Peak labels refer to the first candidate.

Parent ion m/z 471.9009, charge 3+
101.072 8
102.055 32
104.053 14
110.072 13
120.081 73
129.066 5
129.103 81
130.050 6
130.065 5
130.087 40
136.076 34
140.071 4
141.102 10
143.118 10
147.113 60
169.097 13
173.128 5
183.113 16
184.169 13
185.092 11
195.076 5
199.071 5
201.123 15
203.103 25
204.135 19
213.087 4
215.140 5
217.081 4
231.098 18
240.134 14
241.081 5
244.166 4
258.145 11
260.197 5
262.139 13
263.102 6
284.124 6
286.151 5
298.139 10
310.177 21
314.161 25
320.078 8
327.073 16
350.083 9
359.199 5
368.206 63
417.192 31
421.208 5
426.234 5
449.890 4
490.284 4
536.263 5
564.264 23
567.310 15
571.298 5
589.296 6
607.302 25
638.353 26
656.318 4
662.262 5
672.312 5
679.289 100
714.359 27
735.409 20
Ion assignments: 147.113 -> y1 +K; 310.177 -> y2 +Y; 567.310 -> y4 +EK; 638.353 -> y5 +A; 735.409 -> y6 +P; 368.206 -> y6++; 286.151 -> b2 +RE; 417.192 -> b3 +M; 564.264 -> b4 +F; 679.289 -> b5 +D; 129.103 -> y1-H2O; 130.087 -> y1-NH3; 359.199 -> y6-H2O++; 662.262 -> b5-NH3; 536.263 -> a4; 141.102 -> int PA-CO; 169.097 -> int PA; 185.092 -> int DP-CO; 213.087 -> int DP; 240.134 -> int EK-H2O; 258.145 -> int EK; 263.102 -> int FD; 284.124 -> int DPA; 298.139 -> int PAE; 421.208 -> int EKY; 426.234 -> int PAEK; 589.296 -> int PAEKY; 102.055 -> immonium E; 104.053 -> immonium M; 120.081 -> immonium F; 136.076 -> immonium Y
First choice: REMFDPAEKYK, probability 99%
PTMs: none; Theoretical neutral mass: 1412.6758 Da; Mass error: +3.6 ppm; Bond coverage: 8 of 10; From protein: Caspase-6 (CASP6, P55212); Protein positions: 28-38; Species: Homo sapiens; Measured neutral mass: 1412.681 Da; Residues the ladder does not order: R1-E2, E8-K9

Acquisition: The sample derives from Homo sapiens. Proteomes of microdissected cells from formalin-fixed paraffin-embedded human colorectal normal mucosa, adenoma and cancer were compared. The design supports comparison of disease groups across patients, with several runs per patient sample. Sample details: material: colorectal tissue, microdissected cells (FFPE); clinical group: cancer. Proteolysis was carried out with trypsin. Fragmentation used: HCD.